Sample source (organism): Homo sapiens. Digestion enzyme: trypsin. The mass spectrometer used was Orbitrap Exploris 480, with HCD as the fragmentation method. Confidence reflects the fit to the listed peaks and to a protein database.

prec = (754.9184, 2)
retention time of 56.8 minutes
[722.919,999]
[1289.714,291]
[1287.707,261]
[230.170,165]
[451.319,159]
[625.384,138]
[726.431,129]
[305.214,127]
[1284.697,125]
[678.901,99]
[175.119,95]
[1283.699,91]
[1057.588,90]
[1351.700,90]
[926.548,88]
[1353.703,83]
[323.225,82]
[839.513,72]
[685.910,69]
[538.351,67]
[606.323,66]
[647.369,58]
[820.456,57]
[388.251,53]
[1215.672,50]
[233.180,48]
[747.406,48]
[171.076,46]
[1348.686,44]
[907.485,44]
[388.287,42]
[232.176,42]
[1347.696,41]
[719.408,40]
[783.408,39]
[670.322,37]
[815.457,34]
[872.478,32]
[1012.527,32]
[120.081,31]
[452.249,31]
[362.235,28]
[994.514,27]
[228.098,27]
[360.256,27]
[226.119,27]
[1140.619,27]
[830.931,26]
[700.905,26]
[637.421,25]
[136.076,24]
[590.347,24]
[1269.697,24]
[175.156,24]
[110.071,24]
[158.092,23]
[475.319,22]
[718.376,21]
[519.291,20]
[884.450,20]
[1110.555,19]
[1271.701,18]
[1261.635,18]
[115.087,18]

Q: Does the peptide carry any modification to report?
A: Yes, it carries a TMTpro tag on the N-terminus, oxidation on M1 and a TMTpro tag on K8.

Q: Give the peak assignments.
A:
451.319	y1 +K(tmtpro)
538.351	y2 +S
625.384	y3 +S
726.431	y4 +T
839.513	y5 +L
926.548	y6 +S
1057.588	y7 +M
452.249	b1 +(tmtpro)-M(ox)
670.322	b3 +MS
783.408	b4 +L
884.450	b5 +T
519.291	b2-CH4SO
606.323	b3-CH4SO
719.408	b4-CH4SO
820.456	b5-CH4SO
907.485	b6-CH4SO
994.514	b7-CH4SO
722.919	precursor-CH4SO^2+
305.214	cleaved tag

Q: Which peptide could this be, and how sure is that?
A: (tmtpro)-M(ox)MSLTSSK(tmtpro)
How sure: secure, 99%

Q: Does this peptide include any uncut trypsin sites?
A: Missed sites: 0.

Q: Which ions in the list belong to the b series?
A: b1, b3, b4 and b5.

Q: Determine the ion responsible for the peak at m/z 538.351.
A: The annotation at m/z 538.351 is y2, which stands for the last 2 residues (SK), charge 1+.

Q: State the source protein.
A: Serine protease HTRA1 (HTRA1, Q92743), residues 387 to 394.